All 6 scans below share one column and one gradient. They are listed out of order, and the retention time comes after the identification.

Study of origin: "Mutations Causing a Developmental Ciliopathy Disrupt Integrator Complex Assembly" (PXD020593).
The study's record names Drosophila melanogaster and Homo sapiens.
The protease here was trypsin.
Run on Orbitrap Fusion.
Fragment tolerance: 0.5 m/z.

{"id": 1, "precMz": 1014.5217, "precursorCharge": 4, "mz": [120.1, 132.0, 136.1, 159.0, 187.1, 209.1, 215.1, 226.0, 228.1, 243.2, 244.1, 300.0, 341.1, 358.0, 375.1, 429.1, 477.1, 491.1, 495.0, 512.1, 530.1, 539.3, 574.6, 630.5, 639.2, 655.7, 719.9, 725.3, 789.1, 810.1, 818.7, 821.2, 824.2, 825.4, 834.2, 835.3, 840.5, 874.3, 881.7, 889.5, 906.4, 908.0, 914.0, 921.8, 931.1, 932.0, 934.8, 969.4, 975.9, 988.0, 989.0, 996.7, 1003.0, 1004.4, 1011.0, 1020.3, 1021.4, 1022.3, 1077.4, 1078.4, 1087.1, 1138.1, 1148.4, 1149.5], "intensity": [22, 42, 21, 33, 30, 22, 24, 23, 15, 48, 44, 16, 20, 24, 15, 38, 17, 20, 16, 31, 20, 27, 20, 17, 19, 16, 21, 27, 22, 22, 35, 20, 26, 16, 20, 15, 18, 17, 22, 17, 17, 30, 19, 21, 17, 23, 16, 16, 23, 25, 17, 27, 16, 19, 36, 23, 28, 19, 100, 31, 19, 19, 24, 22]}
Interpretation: NQDATIYAGGLDDKVSETLLWELFVQAGPVVNVHMPK
Match probability: 99%
Lower-ranked matches: -
Peak assignments: 244.1 [y(2)]; 375.1 [y(3)]; 512.1 [y(4)]; 725.3 [y(6)]; 824.2 [y(7)]; 1020.3 [y(9)]; 1077.4 [y(10)]; 539.3 [y(10)^2]; 1148.4 [y(11)]; 818.7 [y(15)^2]; 975.9 [y(17)^2]; 908.0 [y(24)^3]; 243.2 [b(2)]; 358.0 [b(3)]; 429.1 [b(4)]; 530.1 [b(5)]; 889.5 [b(17)^2]; 996.7 [b(19)^2]; 931.1 [b(18)-18^2]; 215.1 [a(2) or b(4)^2]; 226.0 [y(2)-18 or b(2)-17]; 120.1 [Imm-F]; 136.1 [Imm-Y]; 159.0 [Imm-W]; 1078.4 [y(10)+i]; 1149.5 [y(11)+i]
Eluted at 39.6 min

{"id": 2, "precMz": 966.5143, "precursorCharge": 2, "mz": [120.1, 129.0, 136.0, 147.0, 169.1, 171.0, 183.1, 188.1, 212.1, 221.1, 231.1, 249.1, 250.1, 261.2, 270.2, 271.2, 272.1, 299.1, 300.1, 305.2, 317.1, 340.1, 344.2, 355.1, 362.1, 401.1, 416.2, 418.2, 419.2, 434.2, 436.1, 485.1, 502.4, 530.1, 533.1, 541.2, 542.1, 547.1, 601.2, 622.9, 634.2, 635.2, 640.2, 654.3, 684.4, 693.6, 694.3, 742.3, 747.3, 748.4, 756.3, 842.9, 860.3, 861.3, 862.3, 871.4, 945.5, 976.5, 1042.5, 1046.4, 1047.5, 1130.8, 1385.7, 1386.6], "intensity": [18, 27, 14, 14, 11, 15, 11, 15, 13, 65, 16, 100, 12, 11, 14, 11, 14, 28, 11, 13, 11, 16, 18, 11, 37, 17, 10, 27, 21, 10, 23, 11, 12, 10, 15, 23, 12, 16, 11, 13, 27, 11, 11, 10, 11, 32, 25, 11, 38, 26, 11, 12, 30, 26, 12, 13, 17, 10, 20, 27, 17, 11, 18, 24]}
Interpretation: TFIGQPNQWLLTDLSAK
Match probability: 99%
Lower-ranked matches: -
Peak assignments: 147.0 [y(1)]; 305.2 [y(3)]; 418.2 [y(4)]; 533.1 [y(5)]; 634.2 [y(6)]; 747.3 [y(7)]; 860.3 [y(8)]; 1046.4 [y(9)]; 1385.7 [y(12)]; 693.6 [y(12)^2]; 249.1 [b(2)]; 362.1 [b(3)]; 547.1 [b(5)]; 129.0 [y(1)-18]; 231.1 [b(2)-18]; 344.2 [b(3)-18]; 530.1 [b(5)-17]; 221.1 [a(2)]; 401.1 [b(4)-18 or y(4)-17]; 120.1 [Imm-F]; 635.2 [y(6)+i]; 1047.5 [y(9)+i]
Eluted at 32.4 min

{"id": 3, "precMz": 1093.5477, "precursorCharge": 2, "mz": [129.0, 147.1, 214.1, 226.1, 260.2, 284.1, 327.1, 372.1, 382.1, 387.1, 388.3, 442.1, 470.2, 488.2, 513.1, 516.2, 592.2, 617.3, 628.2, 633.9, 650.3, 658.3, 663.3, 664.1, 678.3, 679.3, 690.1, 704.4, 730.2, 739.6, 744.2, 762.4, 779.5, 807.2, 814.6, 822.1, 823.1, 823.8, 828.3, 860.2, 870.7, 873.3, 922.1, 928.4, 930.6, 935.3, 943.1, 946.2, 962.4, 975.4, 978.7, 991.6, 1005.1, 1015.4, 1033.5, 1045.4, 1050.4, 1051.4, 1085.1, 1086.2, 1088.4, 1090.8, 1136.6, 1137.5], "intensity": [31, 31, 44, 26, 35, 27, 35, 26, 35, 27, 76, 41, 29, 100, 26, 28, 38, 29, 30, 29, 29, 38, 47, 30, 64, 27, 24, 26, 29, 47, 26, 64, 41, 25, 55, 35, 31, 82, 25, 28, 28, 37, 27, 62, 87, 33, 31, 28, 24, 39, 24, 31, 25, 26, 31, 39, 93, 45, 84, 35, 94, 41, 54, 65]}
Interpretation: AAALDVHENEPYNVFQGALK
Match probability: 99%
Lower-ranked matches: -
Peak assignments: 147.1 [y(1)]; 260.2 [y(2)]; 388.3 [y(4)]; 516.2 [y(5)]; 663.3 [y(6)]; 762.4 [y(7)]; 1136.6 [y(10)]; 930.6 [y(16)^2]; 214.1 [b(3)]; 327.1 [b(4)]; 442.1 [b(5)]; 678.3 [b(7)]; 1050.4 [b(10)]; 129.0 [y(1)-18]; 650.3 [a(7)]; 679.3 [b(7)+i]; 1051.4 [b(10)+i]
Eluted at 25.3 min

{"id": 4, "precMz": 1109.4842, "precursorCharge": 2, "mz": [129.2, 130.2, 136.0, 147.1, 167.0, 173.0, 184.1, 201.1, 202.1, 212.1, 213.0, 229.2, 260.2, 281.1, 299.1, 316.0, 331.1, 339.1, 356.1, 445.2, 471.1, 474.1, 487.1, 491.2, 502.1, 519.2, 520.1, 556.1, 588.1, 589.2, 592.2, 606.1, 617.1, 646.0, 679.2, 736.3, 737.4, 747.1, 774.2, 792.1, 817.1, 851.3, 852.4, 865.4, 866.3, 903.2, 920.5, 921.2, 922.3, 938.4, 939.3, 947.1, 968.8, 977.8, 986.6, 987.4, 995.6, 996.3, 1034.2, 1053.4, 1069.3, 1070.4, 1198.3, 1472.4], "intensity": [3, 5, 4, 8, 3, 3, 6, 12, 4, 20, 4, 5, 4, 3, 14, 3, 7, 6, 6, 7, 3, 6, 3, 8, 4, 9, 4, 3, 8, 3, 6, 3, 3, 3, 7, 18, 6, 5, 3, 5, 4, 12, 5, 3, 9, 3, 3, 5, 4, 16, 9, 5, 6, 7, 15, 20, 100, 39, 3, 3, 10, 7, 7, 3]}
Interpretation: DIPNSGYSGEEMSDGSFNALK
Match probability: 99%
Lower-ranked matches: -
Peak assignments: 147.1 [y(1)]; 260.2 [y(2)]; 331.1 [y(3)]; 445.2 [y(4)]; 592.2 [y(5)]; 679.2 [y(6)]; 736.3 [y(7)]; 851.3 [y(8)]; 938.4 [y(9)]; 1069.3 [y(10)]; 1198.3 [y(11)]; 995.6 [y(19)^2]; 229.2 [b(2)]; 747.1 [b(7)]; 986.6 [y(19)-18^2]; 817.1 [b(8)-17]; 201.1 [a(2)]; 556.1 [a(6)]; 136.0 [Imm-Y]; 737.4 [y(7)+i]; 852.4 [y(8)+i]; 939.3 [y(9)+i]; 1070.4 [y(10)+i]
Eluted at 25.3 min

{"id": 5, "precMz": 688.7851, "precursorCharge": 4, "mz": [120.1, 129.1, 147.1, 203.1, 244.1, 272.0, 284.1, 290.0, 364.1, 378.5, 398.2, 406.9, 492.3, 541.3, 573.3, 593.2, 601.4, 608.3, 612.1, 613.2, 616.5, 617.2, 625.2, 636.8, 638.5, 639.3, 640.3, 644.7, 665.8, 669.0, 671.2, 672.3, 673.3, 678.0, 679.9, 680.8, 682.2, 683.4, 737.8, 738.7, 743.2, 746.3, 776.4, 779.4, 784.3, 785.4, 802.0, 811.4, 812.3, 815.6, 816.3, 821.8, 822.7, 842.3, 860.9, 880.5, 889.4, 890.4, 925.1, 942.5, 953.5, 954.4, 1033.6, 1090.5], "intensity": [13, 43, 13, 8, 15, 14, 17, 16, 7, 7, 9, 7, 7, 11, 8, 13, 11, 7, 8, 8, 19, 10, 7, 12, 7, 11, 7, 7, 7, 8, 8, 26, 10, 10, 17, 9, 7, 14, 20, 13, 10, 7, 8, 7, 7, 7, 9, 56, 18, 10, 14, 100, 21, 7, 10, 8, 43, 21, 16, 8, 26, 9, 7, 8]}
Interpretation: EC[Carbamidomethyl]PGENC[Carbamidomethyl]GAGVFMAAHEDRHYC[Carbamidomethyl]GK
Match probability: 99%
Lower-ranked matches: -
Peak assignments: 147.1 [y(1)]; 364.1 [y(3)]; 601.4 [y(9)^2]; 636.8 [y(10)^2]; 672.3 [y(11)^2]; 737.8 [y(12)^2]; 492.3 [y(12)^3]; 811.4 [y(13)^2]; 541.3 [y(13)^3]; 860.9 [y(14)^2]; 889.4 [y(15)^2]; 925.1 [y(16)^2]; 617.2 [y(16)^3]; 953.5 [y(17)^2]; 1033.6 [y(18)^2]; 1090.5 [y(19)^2]; 821.8 [y(22)^3]; 290.0 [b(2)]; 573.3 [b(5)]; 776.4 [b(15)^2]; 129.1 [y(1)-18]; 880.5 [y(15)-18^2]; 272.0 [b(2)-18]; 120.1 [Imm-F]
Eluted at 15.1 min

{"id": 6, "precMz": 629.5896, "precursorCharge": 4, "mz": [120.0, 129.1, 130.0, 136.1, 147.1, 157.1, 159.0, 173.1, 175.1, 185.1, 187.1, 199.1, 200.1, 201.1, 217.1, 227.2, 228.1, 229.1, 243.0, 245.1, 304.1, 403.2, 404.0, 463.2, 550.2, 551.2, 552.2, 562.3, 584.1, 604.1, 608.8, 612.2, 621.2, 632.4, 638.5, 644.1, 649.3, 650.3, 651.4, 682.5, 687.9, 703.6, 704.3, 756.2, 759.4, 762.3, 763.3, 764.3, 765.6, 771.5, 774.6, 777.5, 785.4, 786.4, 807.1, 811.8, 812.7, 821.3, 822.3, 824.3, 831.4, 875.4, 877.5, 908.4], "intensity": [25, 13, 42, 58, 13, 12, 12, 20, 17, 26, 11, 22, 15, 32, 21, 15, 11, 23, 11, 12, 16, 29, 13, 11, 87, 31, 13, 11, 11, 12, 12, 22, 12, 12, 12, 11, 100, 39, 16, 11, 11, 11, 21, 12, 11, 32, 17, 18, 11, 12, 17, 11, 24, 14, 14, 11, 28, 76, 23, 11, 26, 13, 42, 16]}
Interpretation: EISHILQNKDPMYALLVFVER
Match probability: 99%
Lower-ranked matches: -
Peak assignments: 175.1 [y(1)]; 304.1 [y(2)]; 403.2 [y(3)]; 550.2 [y(4)]; 649.3 [y(5)]; 762.3 [y(6)]; 875.4 [y(7)]; 243.0 [b(2)]; 638.5 [b(11)^2]; 785.4 [b(13)^2]; 877.5 [b(15)^2]; 821.3 [b(14)^2 or b(7)]; 120.0 [Imm-F]; 136.1 [Imm-Y]; 551.2 [y(4)+i]; 650.3 [y(5)+i]; 763.3 [y(6)+i]
Eluted at 33.9 min